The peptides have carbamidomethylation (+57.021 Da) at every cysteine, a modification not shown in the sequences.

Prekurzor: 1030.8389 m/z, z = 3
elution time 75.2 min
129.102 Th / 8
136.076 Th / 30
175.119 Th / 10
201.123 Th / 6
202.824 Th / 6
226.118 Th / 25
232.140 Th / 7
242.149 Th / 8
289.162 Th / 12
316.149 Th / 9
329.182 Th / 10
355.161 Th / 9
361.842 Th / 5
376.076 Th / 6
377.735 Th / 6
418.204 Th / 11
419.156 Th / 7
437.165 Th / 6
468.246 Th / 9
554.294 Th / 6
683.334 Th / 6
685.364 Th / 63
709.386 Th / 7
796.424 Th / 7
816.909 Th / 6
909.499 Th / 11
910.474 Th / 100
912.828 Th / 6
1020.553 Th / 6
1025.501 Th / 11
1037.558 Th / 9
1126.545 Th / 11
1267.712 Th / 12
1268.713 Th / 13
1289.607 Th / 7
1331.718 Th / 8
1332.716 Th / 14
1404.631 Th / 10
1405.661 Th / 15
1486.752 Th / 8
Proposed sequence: KAEPQELLQLDGYTVDYTDPQPGLEGGR selected as M+1 (prob. 0.85)
Modified residues: none
Formula: C135H209N35O48
Monoisotopic mass: 3088.4989 Da
Cleavages seen: 16 of 27
Protein's organism: Homo sapiens
Measured neutral mass: 3089.495 Da (M+1 peak)
Stretches of unproven order: K1-E3, P4-Q5, L10-V15, P20-Q21, P22-L24
What each peak is: y9 910.474 | y7 685.364 | imm(Y) 136.076 | internal-PQ 226.118 | y3 289.162 | y4 418.204 | y11 1126.545 | y10 1025.501 | b8 909.499 | b3 329.182 | y1 175.119 | y13 1404.631 | b9 1037.558 | internal-PQEL 468.246 | internal-EPQ 355.161 | internal-TVD 316.149 | internal-LQ 242.149 | b7 796.424 | y12 1289.607 | y2 232.140 | internal-PQELLQ 709.386 | b6 683.334 | internal-TV 201.123 | internal-DGYT 437.165 | b5 554.294

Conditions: The analysed material came from Homo sapiens. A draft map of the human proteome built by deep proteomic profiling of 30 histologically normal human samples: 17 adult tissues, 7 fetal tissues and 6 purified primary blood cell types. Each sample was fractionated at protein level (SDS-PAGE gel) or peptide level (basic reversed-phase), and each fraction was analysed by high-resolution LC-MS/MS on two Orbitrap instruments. The sample: clinical group: histologically normal; time: adult; material: frontal cortex; extract: SDS-PAGE gel protein fractionation; method: gel fractionation, LTQ Orbitrap Elite; fraction: 06. Proteins were cut into peptides with trypsin. Method used for fragmentation: HCD.